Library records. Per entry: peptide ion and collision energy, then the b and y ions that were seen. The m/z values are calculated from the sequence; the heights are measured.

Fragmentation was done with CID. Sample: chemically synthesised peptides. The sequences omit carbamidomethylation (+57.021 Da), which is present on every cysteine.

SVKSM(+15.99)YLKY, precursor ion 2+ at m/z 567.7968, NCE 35
182.081 (24) y1
187.108 (4) b2
201.621 (4) b4(2+)
293.665 (10) y4(2+)
310.176 (17) y2
315.203 (3) b3
356.670 (4) b6(2+)
367.183 (6) y5(2+)
402.235 (6) b4
410.699 (4) y6(2+)
413.212 (6) b7(2+)
423.260 (5) y3
474.747 (54) y7(2+)
477.260 (100) b8(2+)
524.281 (10) y8(2+)
549.270 (75) b5
586.324 (29) y4
712.333 (11) b6
733.359 (5) y5
820.391 (32) y6
825.417 (54) b7
948.486 (15) y7
953.512 (27) b8

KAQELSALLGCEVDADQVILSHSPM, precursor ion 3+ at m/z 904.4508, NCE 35
329.182 (1) b6(2+)
334.143 (5) y3
442.239 (1) y8(2+)
457.241 (1) b4
471.202 (5) y4
558.234 (9) y5
563.782 (1) y10(2+)
570.325 (3) b5
586.311 (1) b11(2+)
599.300 (1) y11(2+)
650.832 (2) b12(2+)
656.814 (3) y12(2+)
657.357 (4) b6
671.318 (15) y6
700.366 (4) b13(2+)
706.348 (1) y13(2+)
728.394 (3) b7
757.880 (4) b14(2+)
770.869 (2) y14(2+)
784.402 (15) y7
793.398 (5) b15(2+)
841.478 (7) b8
850.912 (5) b16(2+)
879.395 (9) y16(2+)
883.471 (6) y8
935.937 (4) y17(2+)
954.562 (7) b9
964.475 (18) b18(2+)
992.479 (2) y18(2+)
1011.583 (6) b10
1021.017 (26) b19(2+)
1027.998 (1) y19(2+)
1071.514 (1) y20(2+)
1077.559 (27) b20(2+)
1121.075 (16) b21(2+)
1126.556 (5) y10
1128.056 (2) y21(2+)
1171.614 (2) b11
1189.605 (45) b22(2+)
1192.577 (2) y22(2+)
1197.593 (3) y11
1233.121 (100) b23(2+)
1300.657 (2) b12
1312.620 (5) y12
1399.725 (2) b13

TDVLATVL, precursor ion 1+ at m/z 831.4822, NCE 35
403.255 (2) y4
500.271 (20) b5
516.339 (4) y5
601.319 (31) b6
700.388 (100) b7

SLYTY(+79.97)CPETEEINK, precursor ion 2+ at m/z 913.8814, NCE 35
261.156 (2) y2
364.187 (7) b3
374.240 (4) y3
465.234 (3) b4
503.282 (10) y4
632.325 (9) y5
681.768 (2) y10(2+)
708.264 (11) b5
732.292 (17) y11(2+)
733.373 (19) y6
813.823 (100) y12(2+)
862.415 (4) y7
868.295 (33) b6
870.365 (9) y13(2+)
959.468 (57) y8
965.347 (1) b7
1094.390 (10) b8
1119.499 (86) y9
1195.438 (5) b9
1324.480 (6) b10
1362.528 (29) y10
1453.523 (7) b11
1463.576 (27) y11
1566.607 (7) b12
1626.639 (2) y12
1680.650 (6) b13

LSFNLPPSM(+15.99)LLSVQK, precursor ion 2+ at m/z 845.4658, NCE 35
275.171 (1) y2
348.192 (2) b3
374.240 (2) y3
417.741 (2) y7(2+)
461.272 (7) y4
462.235 (8) b4
558.310 (17) y10(2+)
574.356 (2) y5
575.319 (17) b5
614.852 (6) y11(2+)
671.874 (26) y12(2+)
672.372 (6) b6
687.440 (2) y6
745.408 (5) y13(2+)
769.424 (1) b7
788.924 (7) y14(2+)
921.507 (1) y8
1018.560 (5) y9
1115.613 (100) y10
1116.576 (31) b10
1228.697 (85) y11
1229.660 (78) b11
1316.692 (2) b12
1342.740 (10) y12
1415.760 (1) b13
1543.819 (8) b14

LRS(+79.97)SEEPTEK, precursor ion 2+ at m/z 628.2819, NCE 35
270.192 (3) b2
276.155 (4) y2
302.153 (1) y5(2+)
366.674 (2) y6(2+)
377.203 (6) y3
391.658 (2) b6(2+)
410.190 (1) y7(2+)
437.191 (11) b3
440.184 (4) b7(2+)
474.256 (100) y4
490.708 (4) b8(2+)
524.223 (1) b4
555.229 (10) b9(2+)
571.740 (46) y9(2+)
603.298 (36) y5
653.265 (15) b5
732.341 (2) y6
782.308 (81) b6
819.373 (20) y7
879.361 (1) b7
980.408 (4) b8
986.371 (7) y8
1109.451 (17) b9